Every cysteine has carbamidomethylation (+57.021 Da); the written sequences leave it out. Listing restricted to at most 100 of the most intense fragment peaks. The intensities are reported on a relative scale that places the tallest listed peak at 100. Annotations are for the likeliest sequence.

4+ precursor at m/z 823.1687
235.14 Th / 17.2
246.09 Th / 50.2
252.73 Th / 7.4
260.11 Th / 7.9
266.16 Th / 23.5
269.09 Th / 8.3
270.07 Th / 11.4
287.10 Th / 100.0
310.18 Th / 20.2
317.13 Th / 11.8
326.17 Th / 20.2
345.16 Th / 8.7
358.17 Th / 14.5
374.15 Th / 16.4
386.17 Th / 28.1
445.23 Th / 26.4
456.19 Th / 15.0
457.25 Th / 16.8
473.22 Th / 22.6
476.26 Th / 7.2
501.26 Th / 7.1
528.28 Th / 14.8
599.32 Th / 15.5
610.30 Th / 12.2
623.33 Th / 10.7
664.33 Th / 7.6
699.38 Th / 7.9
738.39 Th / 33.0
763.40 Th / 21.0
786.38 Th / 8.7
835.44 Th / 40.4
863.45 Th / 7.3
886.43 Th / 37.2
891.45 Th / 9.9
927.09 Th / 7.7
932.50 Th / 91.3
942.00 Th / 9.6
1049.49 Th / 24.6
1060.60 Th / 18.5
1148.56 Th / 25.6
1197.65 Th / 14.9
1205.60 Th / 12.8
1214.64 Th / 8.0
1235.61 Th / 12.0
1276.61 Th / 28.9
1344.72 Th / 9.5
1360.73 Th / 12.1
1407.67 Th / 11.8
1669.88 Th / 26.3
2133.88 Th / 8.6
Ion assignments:
- y_2 +YK, 310.18
- y_3 +F, 457.25
- y_4 +A, 528.28
- y_5 +A, 599.32
- y_7 +HV, 835.44
- y_8 +P, 932.50
- y_9 +K, 1060.60
- y_10 +H, 1197.65
- y_11 +F, 1344.72
- y_14 +PVE, 1669.88
- y_16^2 +NV, 942.00
- b_3 +NGD, 287.10
- b_4 +V, 386.17
- b_9, 886.43
- b_10 +Y, 1049.49
- b_11 +V, 1148.56
- b_12 +G, 1205.60
- b_13 +A, 1276.61
- b_14 +M, 1407.67
- b_3-H2O, 269.09
- b_3-NH3, 270.07
- a_4, 358.17
- MN internal, 246.09
- GAM internal, 260.11
- HK internal, 266.16
- AMN internal, 317.13
- PVE internal, 326.17
- GAMN internal, 374.15
- PHVAA internal, 476.26
- PVEFH internal, 610.30
- PHVAAF internal, 623.33
- PVEFHK internal, 738.39
Possible identities:
1) NGDVGTDKVYVGAMNVPVEFHKPHVAAFYK: almost certain
Mods: none; Elemental formula: C151H225N39O42S; Error: +2.0 ppm; Share of listed intensity explained: 78%; Bonds covered: 18 of 29; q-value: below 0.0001; Observed mass: 3288.646 Da

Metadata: The study covers Leishmania tarentolae and Trypanosoma cruzi cruzi. enzyme=trypsin. Spectra were acquired by HCD fragmentation; the instrument was Q Exactive.